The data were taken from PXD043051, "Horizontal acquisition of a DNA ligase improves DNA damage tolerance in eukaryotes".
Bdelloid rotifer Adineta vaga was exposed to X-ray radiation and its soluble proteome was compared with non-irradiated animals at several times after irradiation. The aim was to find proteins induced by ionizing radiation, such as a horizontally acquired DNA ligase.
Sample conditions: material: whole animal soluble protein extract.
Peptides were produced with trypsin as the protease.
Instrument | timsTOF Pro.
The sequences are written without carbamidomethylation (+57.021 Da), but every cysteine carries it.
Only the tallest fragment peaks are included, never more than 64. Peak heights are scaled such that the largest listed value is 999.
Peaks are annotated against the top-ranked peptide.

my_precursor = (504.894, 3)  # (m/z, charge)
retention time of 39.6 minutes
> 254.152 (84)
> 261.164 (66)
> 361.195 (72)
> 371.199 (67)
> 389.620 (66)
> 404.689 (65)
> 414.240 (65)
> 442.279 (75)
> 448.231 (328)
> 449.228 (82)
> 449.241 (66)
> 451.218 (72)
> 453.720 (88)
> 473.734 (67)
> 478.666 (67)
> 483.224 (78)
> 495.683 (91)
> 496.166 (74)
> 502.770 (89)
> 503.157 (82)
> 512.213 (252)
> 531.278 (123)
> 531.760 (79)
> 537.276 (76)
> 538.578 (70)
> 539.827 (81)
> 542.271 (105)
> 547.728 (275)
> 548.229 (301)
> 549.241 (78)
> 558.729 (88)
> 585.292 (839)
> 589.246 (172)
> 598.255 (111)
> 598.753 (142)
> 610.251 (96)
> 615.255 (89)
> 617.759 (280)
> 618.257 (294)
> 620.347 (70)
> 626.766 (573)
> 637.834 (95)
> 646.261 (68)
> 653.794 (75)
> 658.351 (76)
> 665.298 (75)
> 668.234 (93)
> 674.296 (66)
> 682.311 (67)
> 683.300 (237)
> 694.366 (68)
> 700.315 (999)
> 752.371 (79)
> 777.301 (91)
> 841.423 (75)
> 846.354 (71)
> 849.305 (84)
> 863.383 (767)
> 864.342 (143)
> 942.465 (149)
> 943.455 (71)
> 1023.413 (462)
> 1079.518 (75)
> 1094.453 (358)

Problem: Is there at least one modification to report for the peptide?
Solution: No modifications to list.

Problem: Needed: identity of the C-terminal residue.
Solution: R (arginine).

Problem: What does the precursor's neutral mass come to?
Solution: M = (m/z − 1.00728) × 3 = 1511.660 Da.

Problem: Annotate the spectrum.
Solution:
ion	m/z
y_5	700.315
y_4	585.292
y_6	863.383
y_10++	626.766
y_7	1023.413
y_8	1094.453
y_3	448.231
y_8++ 13C	548.229
y_10-NH3++	618.257
y_10-H2O++	617.759
y_8++	547.728
y_7++	512.213
y_11++	683.300
y_9-H2O++	589.246
y_9++ 13C	598.753
y_9++	598.255
y_2	361.195
y_6-NH3	846.354
y_5-H2O	682.311
b_2	261.164
y_11-H2O++	674.296

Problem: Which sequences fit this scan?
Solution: FLGTACYDHSWR
Posterior probability: 0.99

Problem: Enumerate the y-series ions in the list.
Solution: y2, y3, y4, y5, y6, y7, y8, y9, y10 and y11.

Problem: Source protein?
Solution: Pre-mRNA processing factor 4 (PRP4)-like domain-containing protein (EDS130_LOCUS4220, A0A813RXP9, Adineta ricciae), residues 323 to 334 (shared; other genes: 1).

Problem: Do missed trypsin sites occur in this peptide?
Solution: Count: 0.